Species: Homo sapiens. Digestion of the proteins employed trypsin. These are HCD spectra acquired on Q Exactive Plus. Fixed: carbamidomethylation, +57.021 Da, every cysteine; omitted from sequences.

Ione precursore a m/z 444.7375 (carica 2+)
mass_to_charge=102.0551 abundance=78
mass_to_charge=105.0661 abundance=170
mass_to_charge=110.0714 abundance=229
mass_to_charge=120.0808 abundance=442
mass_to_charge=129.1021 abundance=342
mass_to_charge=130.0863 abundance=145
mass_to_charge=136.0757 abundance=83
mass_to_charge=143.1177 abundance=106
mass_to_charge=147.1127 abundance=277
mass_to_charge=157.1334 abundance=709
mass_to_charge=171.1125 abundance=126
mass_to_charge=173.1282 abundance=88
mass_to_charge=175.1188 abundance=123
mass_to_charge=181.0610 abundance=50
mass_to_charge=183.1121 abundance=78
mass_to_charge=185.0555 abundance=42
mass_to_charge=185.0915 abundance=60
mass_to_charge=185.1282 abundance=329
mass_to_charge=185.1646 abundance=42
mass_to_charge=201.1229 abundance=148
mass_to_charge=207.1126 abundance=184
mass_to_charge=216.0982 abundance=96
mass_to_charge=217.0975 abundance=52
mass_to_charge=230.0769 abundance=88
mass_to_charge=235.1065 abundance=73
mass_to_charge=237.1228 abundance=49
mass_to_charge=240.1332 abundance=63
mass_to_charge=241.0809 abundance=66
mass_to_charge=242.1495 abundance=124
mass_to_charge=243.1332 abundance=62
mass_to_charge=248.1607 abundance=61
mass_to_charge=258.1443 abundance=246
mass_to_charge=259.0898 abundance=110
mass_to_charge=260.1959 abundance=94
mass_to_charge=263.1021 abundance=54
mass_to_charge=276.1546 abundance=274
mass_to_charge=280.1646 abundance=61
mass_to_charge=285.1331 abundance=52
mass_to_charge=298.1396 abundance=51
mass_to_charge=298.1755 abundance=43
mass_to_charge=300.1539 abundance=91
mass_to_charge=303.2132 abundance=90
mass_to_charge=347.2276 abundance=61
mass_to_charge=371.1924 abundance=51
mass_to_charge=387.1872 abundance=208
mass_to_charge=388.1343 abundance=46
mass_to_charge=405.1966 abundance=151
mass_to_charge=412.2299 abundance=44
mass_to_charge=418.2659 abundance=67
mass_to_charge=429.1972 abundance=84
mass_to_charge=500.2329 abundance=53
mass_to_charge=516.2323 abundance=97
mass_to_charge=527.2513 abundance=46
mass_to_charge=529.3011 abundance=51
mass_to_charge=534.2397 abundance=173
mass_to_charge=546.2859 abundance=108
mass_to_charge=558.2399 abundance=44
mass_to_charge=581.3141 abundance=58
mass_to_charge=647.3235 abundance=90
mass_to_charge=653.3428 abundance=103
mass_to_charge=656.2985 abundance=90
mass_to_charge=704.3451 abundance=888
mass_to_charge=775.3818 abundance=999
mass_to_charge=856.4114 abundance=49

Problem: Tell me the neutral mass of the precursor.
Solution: 887.460 Da, where the mass equals 2 times (m/z − 1.00728).

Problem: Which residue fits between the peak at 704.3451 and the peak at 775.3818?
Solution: Subtraction gives 71.0367, which matches the residue mass of alanine (A) (71.0371).

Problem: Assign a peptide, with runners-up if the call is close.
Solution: IAGLEEEK [0.99]

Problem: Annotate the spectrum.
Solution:
immonium E 102.0551
y1-H2O 129.1021
y1-NH3 130.0863
internal GL-CO 143.1177
y1 147.1127
a2 157.1334
internal GL 171.1125
b2 185.1282
internal EE-H2O 241.0809
b3 242.1495
internal LE 243.1332
y2-H2O 258.1443
internal EE 259.0898
y2 276.1546
internal GLE 300.1539
internal AGLE 371.1924
y3-H2O 387.1872
internal EEE 388.1343
y3 405.1966
internal GLEE 429.1972
y4-H2O 516.2323
y4 534.2397
y5 647.3235
y6 704.3451
y7 775.3818

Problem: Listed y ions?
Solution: y1, y2, y3, y4, y5, y6 and y7.

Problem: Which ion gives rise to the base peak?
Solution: m/z 775.3818 represents y7, namely the last 7 residues (AGLEEEK), charge 1+.

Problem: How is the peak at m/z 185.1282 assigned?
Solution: That peak, m/z 185.1282, is b2: the first 2 residues (IA), charge 1+.

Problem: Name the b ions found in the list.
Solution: b2 and b3.